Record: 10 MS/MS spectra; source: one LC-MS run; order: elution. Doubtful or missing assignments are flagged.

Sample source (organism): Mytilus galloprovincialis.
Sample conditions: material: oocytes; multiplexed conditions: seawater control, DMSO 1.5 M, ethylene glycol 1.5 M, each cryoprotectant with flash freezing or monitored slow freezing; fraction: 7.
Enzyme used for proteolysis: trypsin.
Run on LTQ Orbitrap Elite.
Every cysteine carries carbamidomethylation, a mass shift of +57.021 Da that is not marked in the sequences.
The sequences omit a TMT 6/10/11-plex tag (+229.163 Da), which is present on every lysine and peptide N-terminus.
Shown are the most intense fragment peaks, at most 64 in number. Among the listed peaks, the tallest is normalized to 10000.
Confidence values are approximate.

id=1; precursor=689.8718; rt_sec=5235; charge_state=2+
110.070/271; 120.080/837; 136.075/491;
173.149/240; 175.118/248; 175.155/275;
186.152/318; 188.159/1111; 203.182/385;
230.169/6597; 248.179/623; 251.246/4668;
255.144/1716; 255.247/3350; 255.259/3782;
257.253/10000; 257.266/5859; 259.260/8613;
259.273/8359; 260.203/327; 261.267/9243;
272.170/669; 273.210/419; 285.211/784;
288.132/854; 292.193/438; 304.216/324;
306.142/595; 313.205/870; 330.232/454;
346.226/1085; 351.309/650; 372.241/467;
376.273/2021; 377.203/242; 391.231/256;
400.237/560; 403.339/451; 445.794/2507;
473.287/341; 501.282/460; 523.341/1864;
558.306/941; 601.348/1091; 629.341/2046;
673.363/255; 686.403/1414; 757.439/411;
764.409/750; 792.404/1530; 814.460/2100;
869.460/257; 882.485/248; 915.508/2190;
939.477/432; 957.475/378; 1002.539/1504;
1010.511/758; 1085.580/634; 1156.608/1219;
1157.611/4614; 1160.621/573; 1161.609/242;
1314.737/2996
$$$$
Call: M(+15.99)STGAYFK (confidence 0.90)
Molecular formula: C57[13C]8H101N11[15N]2O17S
Share of listed intensity explained: 23%
Source protein: Vitellogenin domain-containing protein (MGAL_10B068583, A0A8B6DJL7)
Species: Mytilus galloprovincialis
Fragment matches: 376.273 is y_1, 523.341 is y_2, 686.403 is y_3, 757.439 is y_4, 814.460 is y_5, 915.508 is y_6, 1002.539 is y_7, 377.203 is b_1, 400.237 is b_2-CH4SO, 501.282 is b_3-CH4SO, 558.306 is b_4-CH4SO, 629.341 is b_5-CH4SO, 792.404 is b_6-CH4SO, 939.477 is b_7-CH4SO, 120.080 is imm. F, 136.075 is imm. Y, 230.169 is intact tag

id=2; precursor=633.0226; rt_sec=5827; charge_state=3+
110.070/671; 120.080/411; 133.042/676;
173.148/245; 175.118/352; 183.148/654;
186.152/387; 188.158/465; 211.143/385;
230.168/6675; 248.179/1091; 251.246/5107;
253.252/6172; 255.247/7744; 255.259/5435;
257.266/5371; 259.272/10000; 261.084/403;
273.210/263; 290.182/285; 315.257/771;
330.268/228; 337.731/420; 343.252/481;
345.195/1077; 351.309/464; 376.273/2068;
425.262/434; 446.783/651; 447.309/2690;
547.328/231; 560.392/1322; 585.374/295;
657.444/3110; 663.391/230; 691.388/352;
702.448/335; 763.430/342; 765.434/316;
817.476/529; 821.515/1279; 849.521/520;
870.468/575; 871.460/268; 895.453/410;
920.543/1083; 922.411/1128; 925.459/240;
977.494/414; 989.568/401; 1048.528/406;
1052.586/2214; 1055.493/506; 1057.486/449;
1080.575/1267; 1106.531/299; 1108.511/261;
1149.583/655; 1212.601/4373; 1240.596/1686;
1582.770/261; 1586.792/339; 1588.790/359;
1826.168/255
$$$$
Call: DKFACCPLAK (confidence 0.99)
Molecular formula: C76[13C]12H144N17[15N]3O21S2
Share of listed intensity explained: 32%
Source protein: Granulins domain-containing protein (MGAL_10B088499, A0A8B6H4V6)
Species: Mytilus galloprovincialis
Fragment matches: 376.273 is y_1, 447.309 is y_2, 560.392 is y_3, 657.444 is y_4, 817.476 is y_5, 977.494 is y_6, 1048.528 is y_7, 345.195 is b_1, 702.448 is b_2, 849.521 is b_3, 425.262 is b_3++, 920.543 is b_4, 1080.575 is b_5, 1240.596 is b_6, 821.515 is a_3, 1052.586 is a_5, 120.080 is imm. F, 133.042 is imm. C(cam), 230.168 is intact tag

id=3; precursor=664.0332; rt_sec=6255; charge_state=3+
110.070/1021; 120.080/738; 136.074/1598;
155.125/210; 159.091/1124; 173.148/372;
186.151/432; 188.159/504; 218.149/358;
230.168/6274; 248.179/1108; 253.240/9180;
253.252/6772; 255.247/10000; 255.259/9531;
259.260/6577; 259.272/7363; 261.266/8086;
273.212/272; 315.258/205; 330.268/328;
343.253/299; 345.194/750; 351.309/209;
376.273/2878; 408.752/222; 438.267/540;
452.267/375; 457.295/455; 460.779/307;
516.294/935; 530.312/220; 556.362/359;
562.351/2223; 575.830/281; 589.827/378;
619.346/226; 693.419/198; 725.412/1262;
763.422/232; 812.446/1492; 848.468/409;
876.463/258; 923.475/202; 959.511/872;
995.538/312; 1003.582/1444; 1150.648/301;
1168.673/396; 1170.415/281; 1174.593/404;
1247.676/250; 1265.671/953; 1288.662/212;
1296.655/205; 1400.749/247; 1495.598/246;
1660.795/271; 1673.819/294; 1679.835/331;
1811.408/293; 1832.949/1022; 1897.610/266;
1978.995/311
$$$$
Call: DKNSQFSYWK (confidence 0.99)
Molecular formula: C84[13C]12H143N18[15N]3O24
Share of listed intensity explained: 24%
Source protein: Nucleoside diphosphate-linked moiety X motif 6 (MGAL_10B060641, A0A8B6FP01)
Species: Mytilus galloprovincialis
Fragment matches: 376.273 is y_1, 562.351 is y_2, 725.412 is y_3, 812.446 is y_4, 959.511 is y_5, 1174.593 is y_7, 345.194 is b_1, 408.752 is b_3++, 452.267 is b_4++, 516.294 is b_5++, 589.827 is b_6++, 1265.671 is b_7, 1247.676 is b_7-H2O, 120.080 is imm. F, 136.074 is imm. Y, 159.091 is imm. W, 230.168 is intact tag

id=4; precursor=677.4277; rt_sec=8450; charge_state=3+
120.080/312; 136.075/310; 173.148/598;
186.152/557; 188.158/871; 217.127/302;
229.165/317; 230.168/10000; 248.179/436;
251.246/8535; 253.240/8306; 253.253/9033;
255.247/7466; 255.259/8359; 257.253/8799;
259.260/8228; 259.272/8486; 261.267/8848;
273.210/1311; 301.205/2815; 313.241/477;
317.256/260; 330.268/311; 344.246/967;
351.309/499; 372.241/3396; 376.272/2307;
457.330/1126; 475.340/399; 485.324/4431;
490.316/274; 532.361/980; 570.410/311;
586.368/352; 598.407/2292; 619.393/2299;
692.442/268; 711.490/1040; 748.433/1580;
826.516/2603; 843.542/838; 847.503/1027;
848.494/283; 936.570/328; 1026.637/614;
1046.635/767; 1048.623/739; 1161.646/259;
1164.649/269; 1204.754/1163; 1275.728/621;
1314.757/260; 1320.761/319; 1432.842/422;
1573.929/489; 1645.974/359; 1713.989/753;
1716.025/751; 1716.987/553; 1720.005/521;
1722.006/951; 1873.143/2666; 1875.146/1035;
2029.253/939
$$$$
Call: AALILDKVESGVK (confidence 0.99)
Molecular formula: C84[13C]12H167N18[15N]3O25
Share of listed intensity explained: 29%
Source protein: Endothelin-converting enzyme 1 (MGAL_10B028404, A0A8B6C8M8)
Species: Mytilus galloprovincialis
Fragment matches: 376.272 is y_1, 475.340 is y_2, 532.361 is y_3, 619.393 is y_4, 748.433 is y_5, 847.503 is y_6, 1204.754 is y_7, 301.205 is b_1, 372.241 is b_2, 485.324 is b_3, 598.407 is b_4, 711.490 is b_5, 826.516 is b_6, 273.210 is a_1, 344.246 is a_2, 457.330 is a_3, 570.410 is a_4, 586.368 is int. LDK, 230.168 is intact tag

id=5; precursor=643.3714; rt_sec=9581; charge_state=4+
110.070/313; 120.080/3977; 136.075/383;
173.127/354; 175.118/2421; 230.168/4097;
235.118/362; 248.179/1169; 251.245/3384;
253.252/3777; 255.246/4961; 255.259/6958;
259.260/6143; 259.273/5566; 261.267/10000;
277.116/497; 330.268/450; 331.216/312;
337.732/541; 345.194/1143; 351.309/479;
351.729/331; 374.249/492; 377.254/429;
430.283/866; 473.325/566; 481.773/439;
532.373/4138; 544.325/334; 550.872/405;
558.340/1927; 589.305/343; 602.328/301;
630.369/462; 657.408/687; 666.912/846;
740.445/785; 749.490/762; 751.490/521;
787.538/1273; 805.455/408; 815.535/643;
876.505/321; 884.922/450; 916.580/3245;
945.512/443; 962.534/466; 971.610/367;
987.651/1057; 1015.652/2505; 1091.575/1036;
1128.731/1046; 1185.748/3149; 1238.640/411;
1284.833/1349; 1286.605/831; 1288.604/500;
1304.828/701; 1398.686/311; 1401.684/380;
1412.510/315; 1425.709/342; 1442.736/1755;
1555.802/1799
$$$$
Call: DKLTVIGFFESVEDKR (confidence 0.99)
Molecular formula: C109[13C]12H195N24[15N]3O33
Share of listed intensity explained: 39%
Source protein: Protein disulfide-isomerase (MGAL_10B042352, A0A8B6BL85)
Species: Mytilus galloprovincialis
Fragment matches: 175.118 is y_1, 532.373 is y_2, 962.534 is y_6, 481.773 is y_6++, 1091.575 is y_7, 1238.640 is y_8, 1442.736 is y_10, 1555.802 is y_11, 345.194 is b_1, 351.729 is b_2++, 815.535 is b_3, 916.580 is b_4, 1015.652 is b_5, 1128.731 is b_6, 1185.748 is b_7, 666.912 is b_8++, 740.445 is b_9++, 630.369 is y_3-NH3, 945.512 is y_6-NH3, 1425.709 is y_10-NH3, 787.538 is a_3, 987.651 is a_5, 602.328 is int. EDK, 120.080 is imm. F, 230.168 is intact tag

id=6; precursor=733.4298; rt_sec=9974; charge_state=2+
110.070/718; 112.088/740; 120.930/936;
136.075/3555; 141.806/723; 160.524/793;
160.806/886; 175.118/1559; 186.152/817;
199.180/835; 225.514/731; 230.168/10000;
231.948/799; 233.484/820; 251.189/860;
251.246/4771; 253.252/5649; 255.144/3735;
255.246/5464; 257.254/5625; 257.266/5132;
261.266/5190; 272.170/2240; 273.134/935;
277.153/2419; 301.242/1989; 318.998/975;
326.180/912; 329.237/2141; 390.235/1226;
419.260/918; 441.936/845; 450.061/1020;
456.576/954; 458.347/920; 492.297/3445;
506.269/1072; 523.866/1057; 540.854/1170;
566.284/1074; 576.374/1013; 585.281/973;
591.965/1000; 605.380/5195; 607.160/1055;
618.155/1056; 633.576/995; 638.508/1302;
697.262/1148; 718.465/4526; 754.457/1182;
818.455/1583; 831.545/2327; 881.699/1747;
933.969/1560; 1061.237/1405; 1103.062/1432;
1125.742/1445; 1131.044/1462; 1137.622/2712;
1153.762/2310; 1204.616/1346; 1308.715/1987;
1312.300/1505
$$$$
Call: VYLILEYAPR (confidence 0.99)
Molecular formula: C68[13C]4H113N14[15N]O17
Share of listed intensity explained: 36%
Source protein: Aurora kinase (MGAL_10B058900, A0A8B6CPR1)
Species: Mytilus galloprovincialis
Fragment matches: 175.118 is y_1, 272.170 is y_2, 506.269 is y_4, 1137.622 is y_9, 329.237 is b_1, 492.297 is b_2, 605.380 is b_3, 718.465 is b_4, 831.545 is b_5, 255.144 is y_2-NH3, 326.180 is y_3-NH3, 301.242 is a_1, 390.235 is int. YLI, 136.075 is imm. Y, 230.168 is intact tag

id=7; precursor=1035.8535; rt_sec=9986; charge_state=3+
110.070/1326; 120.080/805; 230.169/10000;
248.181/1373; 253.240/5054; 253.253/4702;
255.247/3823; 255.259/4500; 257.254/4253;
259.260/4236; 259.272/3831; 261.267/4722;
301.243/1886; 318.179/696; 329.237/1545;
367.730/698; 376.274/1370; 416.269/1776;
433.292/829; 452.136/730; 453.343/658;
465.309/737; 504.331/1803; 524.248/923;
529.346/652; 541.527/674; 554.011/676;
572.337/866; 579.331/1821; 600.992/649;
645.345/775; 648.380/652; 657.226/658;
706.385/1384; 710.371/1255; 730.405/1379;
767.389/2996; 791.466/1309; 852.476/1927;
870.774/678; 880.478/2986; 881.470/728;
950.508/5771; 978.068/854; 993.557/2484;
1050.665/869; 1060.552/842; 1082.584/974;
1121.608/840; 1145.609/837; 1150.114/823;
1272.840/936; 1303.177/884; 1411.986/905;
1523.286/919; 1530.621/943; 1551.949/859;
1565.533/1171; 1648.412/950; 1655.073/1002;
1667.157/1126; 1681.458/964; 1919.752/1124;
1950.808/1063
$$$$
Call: VGWSASTTSM(+15.99)QLGEEPLSFGFGGTGK (confidence 0.90)
Molecular formula: C132[13C]8H215N31[15N]2O44S
Share of listed intensity explained: 21%
Source protein: Heterogeneous nuclear ribonucleoprotein U-like protein 1 (MGAL_10B089237, A0A8B6GMB0)
Species: Mytilus galloprovincialis
Fragment matches: 376.274 is y_1, 433.292 is y_2, 648.380 is y_5, 852.476 is y_7, 329.237 is b_1, 572.337 is b_3, 730.405 is b_5, 416.269 is y_2-NH3, 301.243 is a_1, 120.080 is imm. F, 230.169 is intact tag
Apparently also in the isolation window: VSYMGILQPFSDAGK/2 at m/z 1036.06, with 504.331 is y_3, 579.331 is b_3, 706.385 is y_5, 710.371 is b_4, 767.389 is b_5, 880.478 is b_6, 950.508 is y_7, 993.557 is b_7

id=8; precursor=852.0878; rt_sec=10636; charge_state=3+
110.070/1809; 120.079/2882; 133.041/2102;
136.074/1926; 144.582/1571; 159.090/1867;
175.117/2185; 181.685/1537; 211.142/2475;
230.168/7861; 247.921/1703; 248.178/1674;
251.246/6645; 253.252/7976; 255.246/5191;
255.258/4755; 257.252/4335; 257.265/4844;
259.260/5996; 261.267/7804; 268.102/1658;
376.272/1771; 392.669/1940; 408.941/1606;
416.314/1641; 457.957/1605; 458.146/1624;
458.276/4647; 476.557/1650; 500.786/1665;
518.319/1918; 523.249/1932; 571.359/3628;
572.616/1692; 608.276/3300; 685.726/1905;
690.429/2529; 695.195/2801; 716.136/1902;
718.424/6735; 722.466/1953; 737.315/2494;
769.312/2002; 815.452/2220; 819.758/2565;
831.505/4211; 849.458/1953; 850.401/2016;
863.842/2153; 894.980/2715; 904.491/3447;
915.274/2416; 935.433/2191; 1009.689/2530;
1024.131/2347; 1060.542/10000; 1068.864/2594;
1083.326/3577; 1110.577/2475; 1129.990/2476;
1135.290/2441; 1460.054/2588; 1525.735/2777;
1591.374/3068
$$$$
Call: IDIFLCCNTQPIIEASSGMR (confidence 0.90)
Molecular formula: C106[13C]4H181N28[15N]O34S3
Share of listed intensity explained: 28%
Fragment matches: 175.117 is y_1, 608.276 is y_6, 737.315 is y_7, 850.401 is y_8, 1060.542 is y_10, 458.276 is b_2, 571.359 is b_3, 718.424 is b_4, 831.505 is b_5, 690.429 is a_4, 120.079 is imm. F, 133.041 is imm. C(cam), 230.168 is intact tag

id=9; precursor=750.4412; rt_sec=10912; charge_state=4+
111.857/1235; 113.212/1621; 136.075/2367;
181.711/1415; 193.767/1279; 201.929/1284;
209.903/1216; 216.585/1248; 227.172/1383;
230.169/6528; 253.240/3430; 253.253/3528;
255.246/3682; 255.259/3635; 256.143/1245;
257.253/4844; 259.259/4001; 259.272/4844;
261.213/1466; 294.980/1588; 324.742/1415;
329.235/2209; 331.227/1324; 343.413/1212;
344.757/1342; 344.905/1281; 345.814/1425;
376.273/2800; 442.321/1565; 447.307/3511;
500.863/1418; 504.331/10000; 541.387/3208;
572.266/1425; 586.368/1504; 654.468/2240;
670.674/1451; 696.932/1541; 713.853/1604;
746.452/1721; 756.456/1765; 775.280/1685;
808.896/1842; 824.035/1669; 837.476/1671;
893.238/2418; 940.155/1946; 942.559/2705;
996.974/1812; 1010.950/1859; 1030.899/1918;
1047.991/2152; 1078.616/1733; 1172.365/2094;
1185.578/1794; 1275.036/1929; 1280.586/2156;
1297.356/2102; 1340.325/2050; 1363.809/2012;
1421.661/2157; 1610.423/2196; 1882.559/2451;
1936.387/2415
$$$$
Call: VLVIGSEKPWVEACLIEIGAK (confidence 0.75); or VLVIGSEKPWVEACLLEIGAK (confidence 0.10)
I/L variants: identical fragment masses.
Fragment matches (best match): 376.273 is y_1, 447.307 is y_2, 504.331 is y_3, 746.452 is y_5, 329.235 is b_1, 442.321 is b_2, 541.387 is b_3, 654.468 is b_4, 230.169 is intact tag

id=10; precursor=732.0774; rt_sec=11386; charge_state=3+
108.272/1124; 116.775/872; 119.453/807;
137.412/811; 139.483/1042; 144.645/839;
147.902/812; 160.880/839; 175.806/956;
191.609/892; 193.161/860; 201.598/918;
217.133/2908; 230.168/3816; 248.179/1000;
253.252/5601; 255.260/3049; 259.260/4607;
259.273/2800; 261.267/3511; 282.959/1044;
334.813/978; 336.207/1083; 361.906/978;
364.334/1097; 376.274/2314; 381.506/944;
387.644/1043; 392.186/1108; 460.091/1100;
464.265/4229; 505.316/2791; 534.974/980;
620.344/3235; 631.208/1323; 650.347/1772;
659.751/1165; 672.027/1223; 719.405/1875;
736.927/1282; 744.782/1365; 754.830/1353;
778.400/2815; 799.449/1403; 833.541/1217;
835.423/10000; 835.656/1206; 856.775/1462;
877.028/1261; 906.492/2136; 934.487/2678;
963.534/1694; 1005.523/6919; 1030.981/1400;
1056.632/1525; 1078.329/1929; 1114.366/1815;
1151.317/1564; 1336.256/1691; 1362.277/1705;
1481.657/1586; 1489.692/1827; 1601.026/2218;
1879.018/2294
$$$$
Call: YAWQGVALLPFVDEK (confidence 0.99)
Molecular formula: C100[13C]8H162N20[15N]2O26
Share of listed intensity explained: 37%
Source protein: 5'-3' exoribonuclease (MGAL_10B029655, A0A8B6HRC5)
Species: Mytilus galloprovincialis
Fragment matches: 376.274 is y_1, 505.316 is y_2, 620.344 is y_3, 719.405 is y_4, 963.534 is y_6, 464.265 is b_2, 650.347 is b_3, 778.400 is b_4, 835.423 is b_5, 934.487 is b_6, 1005.523 is b_7, 906.492 is a_6, 230.168 is intact tag